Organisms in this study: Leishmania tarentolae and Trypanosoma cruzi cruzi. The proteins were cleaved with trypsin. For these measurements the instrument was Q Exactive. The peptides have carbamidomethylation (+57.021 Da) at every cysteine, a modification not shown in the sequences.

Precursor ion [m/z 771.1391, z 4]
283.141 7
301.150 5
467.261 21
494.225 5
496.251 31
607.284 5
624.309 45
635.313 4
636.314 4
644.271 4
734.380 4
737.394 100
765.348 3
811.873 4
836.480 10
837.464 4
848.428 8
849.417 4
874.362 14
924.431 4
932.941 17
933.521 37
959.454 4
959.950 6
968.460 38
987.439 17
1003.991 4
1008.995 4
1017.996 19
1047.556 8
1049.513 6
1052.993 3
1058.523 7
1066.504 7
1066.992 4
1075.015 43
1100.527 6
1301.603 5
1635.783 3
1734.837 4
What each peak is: 283.14 is b3-H2O | 301.15 is b3 | 467.26 is y8++ | 494.23 is b9++ | 496.25 is y4 | 607.28 is y5-NH3 | 624.31 is y5 | 635.31 is int PSHLEA | 644.27 is b6 | 737.39 is y6 | 811.87 is b15++ | 874.36 is b8 | 924.43 is b17-NH3++ | 932.94 is b17++ | 933.52 is y8 | 959.45 is b18-H2O++ | 959.95 is b18-NH3++ | 968.46 is b18++ | 987.44 is b9 | 1009.00 is b19-H2O++ | 1018.00 is b19++ | 1047.56 is y9 | 1066.50 is b20-NH3++ | 1075.02 is b20++ | 1100.53 is b10 | 1301.60 is b12
Likeliest peptide: N[Deamidated]GKPMDTELLSNPSHLEAVNPVLQGYTR, probability 98%
Monoisotopic mass: 3080.5237 Da | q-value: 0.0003 | Residues the ladder does not order: N1-K3, P4-D6, T7-E8, S11-N12, P13-H15, L16-E17, P21-V22, G25-R28